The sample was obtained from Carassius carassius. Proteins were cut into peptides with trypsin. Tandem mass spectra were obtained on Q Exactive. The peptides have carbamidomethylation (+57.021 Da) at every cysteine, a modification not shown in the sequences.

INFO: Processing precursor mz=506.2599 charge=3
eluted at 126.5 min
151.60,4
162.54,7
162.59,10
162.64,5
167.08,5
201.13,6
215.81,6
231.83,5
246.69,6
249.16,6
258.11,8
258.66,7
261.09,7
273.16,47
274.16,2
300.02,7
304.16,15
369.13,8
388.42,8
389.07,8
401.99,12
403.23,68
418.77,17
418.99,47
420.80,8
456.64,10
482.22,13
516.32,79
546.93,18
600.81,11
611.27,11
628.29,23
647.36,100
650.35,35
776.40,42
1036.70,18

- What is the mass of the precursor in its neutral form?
  A neutral mass of 1515.758 Da follows from (m/z − 1.00728) × 3.

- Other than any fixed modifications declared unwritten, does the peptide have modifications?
  None to report.

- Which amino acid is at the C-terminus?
  R, that is, arginine.

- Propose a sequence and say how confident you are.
  QLQEELEMLVER - 0.99

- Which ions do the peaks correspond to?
  304.16 = y2, 403.23 = y3, 516.32 = y4, 258.66 = y4²⁺, 647.36 = y5, 776.40 = y6, 628.29 = b5, 482.22 = b4-NH3, 611.27 = b5-NH3, 258.11 = QE internal, 261.09 = EM internal

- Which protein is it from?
  26S proteasome non-ATPase regulatory subunit 2 (LOC113058815, A0A6P6LDY4, Carassius auratus), residues 41 to 52 (not unique: other genes encoding it, 1).